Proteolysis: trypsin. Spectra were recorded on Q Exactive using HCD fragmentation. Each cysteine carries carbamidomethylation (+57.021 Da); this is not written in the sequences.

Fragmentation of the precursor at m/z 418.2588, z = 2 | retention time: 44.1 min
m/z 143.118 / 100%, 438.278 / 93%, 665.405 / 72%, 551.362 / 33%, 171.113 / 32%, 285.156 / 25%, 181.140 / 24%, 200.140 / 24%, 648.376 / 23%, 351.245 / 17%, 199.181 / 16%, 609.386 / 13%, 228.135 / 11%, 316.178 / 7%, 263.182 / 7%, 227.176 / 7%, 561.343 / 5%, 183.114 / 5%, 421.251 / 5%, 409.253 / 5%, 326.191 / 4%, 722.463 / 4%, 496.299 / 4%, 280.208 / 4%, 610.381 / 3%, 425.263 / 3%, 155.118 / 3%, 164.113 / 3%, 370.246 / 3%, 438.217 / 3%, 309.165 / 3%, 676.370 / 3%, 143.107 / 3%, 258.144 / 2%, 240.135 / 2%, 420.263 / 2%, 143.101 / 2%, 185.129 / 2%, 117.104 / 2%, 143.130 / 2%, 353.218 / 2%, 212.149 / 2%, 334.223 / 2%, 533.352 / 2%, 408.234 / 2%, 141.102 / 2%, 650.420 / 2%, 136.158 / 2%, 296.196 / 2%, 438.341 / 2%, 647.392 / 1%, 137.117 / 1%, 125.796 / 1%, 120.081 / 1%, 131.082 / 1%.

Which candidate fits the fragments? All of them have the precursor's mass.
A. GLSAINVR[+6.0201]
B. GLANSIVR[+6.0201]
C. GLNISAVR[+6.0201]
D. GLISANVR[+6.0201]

(C)
Per candidate, the matched b and y ions number 5 for A, 4 for B, 8 for C and 4 for D.

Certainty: very high
Peak assignments: a2 143.118, y1-NH3 164.113, b2 171.113, y1 181.140, internal-LN-CO 200.140, internal-LN 228.135, internal-SAV-H2O 240.135, internal-SAV 258.144, y2-NH3 263.182, y2 280.208, b3 285.156, y3-NH3 334.223, y3 351.245, parent-H2O++ 409.253, y4-H2O 420.263, y4-NH3 421.251, y4 438.278, y5-H2O 533.352, y5 551.362, y6-H2O 647.392, y6-NH3 648.376, y6 665.405